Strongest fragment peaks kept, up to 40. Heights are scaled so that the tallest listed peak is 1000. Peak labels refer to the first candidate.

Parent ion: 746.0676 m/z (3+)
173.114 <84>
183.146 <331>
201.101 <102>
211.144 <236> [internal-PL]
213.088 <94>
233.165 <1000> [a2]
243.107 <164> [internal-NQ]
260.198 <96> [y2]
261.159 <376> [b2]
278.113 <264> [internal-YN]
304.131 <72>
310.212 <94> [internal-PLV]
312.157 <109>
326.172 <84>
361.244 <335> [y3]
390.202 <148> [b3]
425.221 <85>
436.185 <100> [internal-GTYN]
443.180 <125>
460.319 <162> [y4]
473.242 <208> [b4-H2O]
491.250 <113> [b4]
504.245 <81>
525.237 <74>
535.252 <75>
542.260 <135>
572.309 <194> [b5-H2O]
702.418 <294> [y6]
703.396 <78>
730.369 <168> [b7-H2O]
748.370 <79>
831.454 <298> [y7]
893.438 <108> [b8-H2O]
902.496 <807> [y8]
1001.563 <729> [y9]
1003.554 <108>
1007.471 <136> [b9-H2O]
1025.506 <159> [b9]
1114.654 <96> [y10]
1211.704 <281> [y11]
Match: FIETVGTYNPLVAENQVTLK - 0.99
Mods: none; Elemental formula: C102H162N24O32; Explained intensity: 79%; Cleavages seen: 12 of 19; Source protein: Small ribosomal subunit protein bS16 (rpsP, P66444); Location: 33-52; Organism: Streptococcus pneumoniae; Observed mass: 2235.181 Da

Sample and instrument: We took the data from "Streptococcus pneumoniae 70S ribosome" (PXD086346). Sample: Streptococcus pneumoniae TIGR4. Recorded for this sample: strain: TIGR4; material: purified 70S ribosome; genotype: wild type; extract: in-gel trypsin digest, three gel slices. Proteolytic enzyme: trypsin. Run on Q Exactive HF.